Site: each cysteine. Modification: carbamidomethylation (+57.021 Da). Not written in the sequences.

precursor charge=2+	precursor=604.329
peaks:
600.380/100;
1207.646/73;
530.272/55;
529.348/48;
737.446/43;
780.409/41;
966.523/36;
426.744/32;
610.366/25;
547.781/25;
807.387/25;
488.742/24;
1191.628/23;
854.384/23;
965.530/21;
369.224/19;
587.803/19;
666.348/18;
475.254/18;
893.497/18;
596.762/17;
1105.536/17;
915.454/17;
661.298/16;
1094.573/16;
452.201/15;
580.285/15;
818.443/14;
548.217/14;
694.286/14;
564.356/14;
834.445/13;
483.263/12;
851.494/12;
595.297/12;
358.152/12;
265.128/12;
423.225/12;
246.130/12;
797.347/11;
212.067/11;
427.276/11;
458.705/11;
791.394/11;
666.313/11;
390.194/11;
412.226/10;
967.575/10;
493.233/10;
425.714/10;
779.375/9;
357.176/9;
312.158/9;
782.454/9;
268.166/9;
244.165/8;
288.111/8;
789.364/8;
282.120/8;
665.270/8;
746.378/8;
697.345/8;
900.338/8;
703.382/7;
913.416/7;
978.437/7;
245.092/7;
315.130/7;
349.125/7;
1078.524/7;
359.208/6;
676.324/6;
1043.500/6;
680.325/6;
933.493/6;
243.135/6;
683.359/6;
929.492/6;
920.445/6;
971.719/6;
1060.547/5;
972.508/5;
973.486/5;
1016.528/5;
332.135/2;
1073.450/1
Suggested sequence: LENNHAQLLR (confidence 99%)
Modifications: none
Intensity explained: 29%
Protein: Caveolae-associated protein 2 (Cavin2, Q63918)
Residues: 142-151
Precursor neutral mass: 1206.643 Da
Residues whose order the peaks leave open: L9-R10
Marked peaks:
243.135 b2
357.176 b3
369.224 y6++
483.263 y8++
529.348 y4
547.781 y9++
600.380 y5
661.298 b6-H2O
737.446 y6
789.364 b7-H2O
807.387 b7
834.445 y7-NH3
851.494 y7
920.445 b8
965.530 y8
1016.528 b9-NH3
1094.573 y9

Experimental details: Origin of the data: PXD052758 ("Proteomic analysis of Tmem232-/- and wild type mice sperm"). Organism(s): Mus musculus. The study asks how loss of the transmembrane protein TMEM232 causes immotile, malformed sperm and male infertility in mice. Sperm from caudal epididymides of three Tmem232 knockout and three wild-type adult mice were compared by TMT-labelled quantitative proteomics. Experimental condition: material: sperm from caudal epididymis; time: 8 weeks old; multiplexed genotypes: Tmem232 knockout and wild type. Proteolysis: trypsin. Mass spectrometer: timsTOF Pro. Processing: isotope clusters collapsed and converted to charge 1; other peaks left as measured.